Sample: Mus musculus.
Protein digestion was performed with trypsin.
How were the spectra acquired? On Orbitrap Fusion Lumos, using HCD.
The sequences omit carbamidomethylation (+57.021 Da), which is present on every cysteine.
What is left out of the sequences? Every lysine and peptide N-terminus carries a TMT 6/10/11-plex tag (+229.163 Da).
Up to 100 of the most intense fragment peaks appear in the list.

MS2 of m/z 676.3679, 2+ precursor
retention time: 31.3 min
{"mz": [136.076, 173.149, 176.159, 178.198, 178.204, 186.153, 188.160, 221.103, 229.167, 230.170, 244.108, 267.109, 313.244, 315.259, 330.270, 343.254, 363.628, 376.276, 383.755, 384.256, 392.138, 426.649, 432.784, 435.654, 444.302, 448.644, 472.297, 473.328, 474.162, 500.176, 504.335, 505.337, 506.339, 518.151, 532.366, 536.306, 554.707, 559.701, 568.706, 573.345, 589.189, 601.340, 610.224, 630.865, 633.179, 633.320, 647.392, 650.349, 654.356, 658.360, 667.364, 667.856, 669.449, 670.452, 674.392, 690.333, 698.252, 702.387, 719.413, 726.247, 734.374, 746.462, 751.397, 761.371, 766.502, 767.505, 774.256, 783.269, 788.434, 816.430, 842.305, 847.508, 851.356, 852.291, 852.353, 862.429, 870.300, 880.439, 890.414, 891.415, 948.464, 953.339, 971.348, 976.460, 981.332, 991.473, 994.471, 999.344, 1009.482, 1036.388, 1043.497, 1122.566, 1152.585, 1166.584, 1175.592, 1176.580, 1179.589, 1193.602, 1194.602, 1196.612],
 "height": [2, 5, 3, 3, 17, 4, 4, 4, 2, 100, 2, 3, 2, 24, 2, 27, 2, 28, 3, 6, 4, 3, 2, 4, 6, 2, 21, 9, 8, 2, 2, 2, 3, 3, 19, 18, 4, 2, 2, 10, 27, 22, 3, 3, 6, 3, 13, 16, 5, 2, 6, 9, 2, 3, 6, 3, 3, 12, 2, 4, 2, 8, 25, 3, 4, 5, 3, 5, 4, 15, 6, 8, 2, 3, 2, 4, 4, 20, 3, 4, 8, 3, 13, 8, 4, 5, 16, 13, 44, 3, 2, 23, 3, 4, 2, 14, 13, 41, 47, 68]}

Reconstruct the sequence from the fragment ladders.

Converting the precursor at m/z 676.3679 (2+) to neutral mass gives 1350.721 Da.

Stepping through the y ions from the C-terminus, beginning from water plus a proton (19.018):
y1 376.276: +357.258 = K(+229.16)
y2 536.306: +160.030 = C(+57.02)
y3 650.349: +114.043 = N
y4 751.397: +101.048 = T
y5 880.439: +129.042 = E
y6 1009.482: +129.043 = E
Subtracting the last y ion from MH+: 342.25 = L/I with the terminal +229.16

The b ions, taken from the N-terminus, build up from a proton (1.007):
b1 343.254: +342.247 = L/I with the terminal +229.16
b2 472.297: +129.043 = E
b3 601.340: +129.043 = E
b4 702.387: +101.047 = T
b5 816.430: +114.043 = N
b6 976.460: +160.030 = C(+57.02)
Interval from the last b ion to the full peptide (MH+ less H2O): 357.26 = K(+229.16)

The peptide comes out as IEETNCK, calculated mass 1350.722 Da. The masses do not tell L from I, so that choice is not read from the ladders.

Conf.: near certain, 99%
Fragment ions: 230.170 is tag ion | 315.259 is a1 | 343.254 is b1 | 376.276 is y1 | 444.302 is a2 | 472.297 is b2 | 536.306 is y2 | 573.345 is a3 | 601.340 is b3 | 633.320 is y3-NH3 | 650.349 is y3 | 667.364 is parent-H2O++ | 667.856 is parent-NH3++ | 674.392 is a4 | 702.387 is b4 | 734.374 is y4-NH3 | 751.397 is y4 | 788.434 is a5 | 816.430 is b5 | 862.429 is y5-H2O | 880.439 is y5 | 948.464 is a6 | 976.460 is b6 | 991.473 is y6-H2O | 1009.482 is y6